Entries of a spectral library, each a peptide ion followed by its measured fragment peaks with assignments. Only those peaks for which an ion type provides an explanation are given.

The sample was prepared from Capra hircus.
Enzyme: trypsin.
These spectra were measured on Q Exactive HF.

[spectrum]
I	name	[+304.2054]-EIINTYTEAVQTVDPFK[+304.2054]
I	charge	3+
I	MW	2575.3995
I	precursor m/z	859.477
101.071  31 <immonium Q>; 102.055  20 <immonium E>; 136.076  57 <immonium Y>; 302.135  7 <internal-TEA>; 434.252  100 <b1>
451.315  70 <y1>; 547.335  42 <b2>; 561.310  17 <y7-NH3++>; 598.385  14 <y2>; 660.420  41 <b3>
695.436  77 <y3>; 774.461  42 <b4>; 810.468  14 <y4>; 857.494  17 <b5-H2O>; 875.508  36 <b5>
909.526  17 <y5>; 1010.580  7 <y6>; 1020.561  10 <b6-H2O>; 1038.581  15 <b6>; 1063.559  30 <y16-NH3++>
1121.610  10 <b7-H2O>; 1268.661  10 <b8>; 1339.708  10 <b9>
Probability correct: 99%

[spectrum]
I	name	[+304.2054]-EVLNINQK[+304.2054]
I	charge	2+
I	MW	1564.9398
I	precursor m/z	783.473
101.071  4 <immonium Q>; 200.140  3 <internal-LN-CO>; 228.134  9 <internal-LN>; 305.210  12 <intact tag>; 327.202  2 <internal-VLN>
406.258  9 <a1>; 434.252  100 <b1>; 451.316  21 <y1>; 505.327  13 <a2>; 515.308  2 <b2-H2O>
533.321  49 <b2>; 561.363  3 <y2-H2O>; 562.349  6 <y2-NH3>; 579.375  7 <y2>; 618.408  5 <a3>
628.399  2 <b3-H2O>; 646.404  31 <b3>; 676.392  3 <y3-NH3>; 693.415  15 <y3>; 732.453  5 <a4>
742.432  3 <b4-H2O>; 760.448  54 <b4>; 774.966  3 <precursor-NH3++>; 806.509  6 <y4>; 845.536  5 <a5>
873.532  15 <b5>; 903.520  2 <y5-NH3>; 920.535  7 <y5>; 970.556  2 <b6-NH3>; 987.582  8 <b6>
1016.602  2 <y6-NH3>; 1033.621  6 <y6>; 1098.609  2 <b7-NH3>; 1115.639  4 <b7>
Probability correct: 99%

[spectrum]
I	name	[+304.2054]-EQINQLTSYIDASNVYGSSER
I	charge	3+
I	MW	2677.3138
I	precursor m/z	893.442
101.071  16 <immonium Q>; 136.076  100 <immonium Y>; 158.093  7 <y1-NH3>; 159.077  6 <internal-AS>; 171.077  9 <internal-TS-H2O>
175.119  37 <y1>; 187.071  5 <internal-DA>; 189.088  6 <internal-TS>; 202.083  9 <internal-SN>; 217.081  5 <internal-SE>
223.107  16 <internal-SY-CO>; 228.136  7 <internal-IN>; 229.119  8 <internal-ID>; 243.109  18 <internal-NQ>; 251.102  5 <internal-SY>
287.136  5 <y2-NH3>; 304.161  6 <y2>; 356.194  8 <internal-QIN>; 374.169  5 <y3-NH3>; 391.194  4 <y3>
392.183  6 <internal-YID>; 434.251  50 <b1>; 461.199  5 <y4-NH3>; 478.225  6 <y4>; 534.314  6 <a2>
535.246  27 <y5>; 544.299  6 <b2-H2O>; 562.309  82 <b2>; 647.401  10 <a3>; 675.393  62 <b3>
680.300  4 <y6-H2O>; 681.280  6 <y6-NH3>; 698.308  48 <y6>; 789.436  41 <b4>; 797.381  12 <y7>
889.497  7 <a5>; 900.455  5 <b5-NH3>; 911.413  16 <y8>; 917.496  72 <b5>; 981.436  4 <y9-NH3>
998.452  27 <y9>; 1002.590  4 <a6>; 1030.568  18 <b6>; 1069.493  37 <y10>; 1113.626  4 <b7-H2O>
1131.632  8 <b7>; 1184.519  45 <y11>; 1200.652  17 <b8-H2O>; 1218.645  5 <b8>; 1297.603  15 <y12>
1363.693  5 <b9-H2O>
Probability correct: 99%

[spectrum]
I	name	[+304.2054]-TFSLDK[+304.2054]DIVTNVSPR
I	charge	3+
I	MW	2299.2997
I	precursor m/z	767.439
112.087  14 <immonium R-NH3>; 158.092  13 <y1-NH3>; 175.119  42 <y1>; 221.128  13 <y4-NH3++>; 255.146  78 <y2-NH3>
272.172  49 <y2>; 305.210  21 <intact tag>; 315.167  9 <internal-VTN>; 342.179  17 <y3-NH3>; 359.204  42 <y3>
406.257  63 <b1>; 458.274  19 <y4>; 525.330  12 <a2>; 535.315  14 <b2-H2O>; 553.322  28 <b2>
555.287  10 <y5-NH3>; 572.317  41 <y5>; 612.355  10 <a3>; 622.347  33 <b3-H2O>; 640.358  33 <b3>
673.365  76 <y6>; 708.402  47 <b7++>; 708.902  51 <b7++ 13C>; 716.923  26 <y10++>; 753.440  9 <b4>
764.948  13 <b8++>; 765.441  9 <y11-H2O++>; 772.432  61 <y7>; 814.477  10 <b9++>; 814.983  13 <b9++ 13C>
868.469  46 <b5>; 885.513  100 <y8>; 922.027  8 <b11++>; 983.527  9 <y9-NH3>; 1000.540  53 <y9>
Probability correct: 99%

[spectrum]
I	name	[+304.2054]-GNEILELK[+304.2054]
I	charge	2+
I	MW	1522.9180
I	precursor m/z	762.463
102.055  7 <immonium E>; 362.230  24 <b1>; 448.276  7 <a2>; 451.314  42 <y1>; 476.273  27 <b2>
564.398  17 <y2>; 577.322  22 <a3>; 605.316  100 <b3>; 690.407  19 <a4>; 718.403  62 <b4>
806.533  12 <y4>; 831.481  31 <b5>; 932.524  7 <a6>; 960.525  49 <b6>
Probability correct: 99%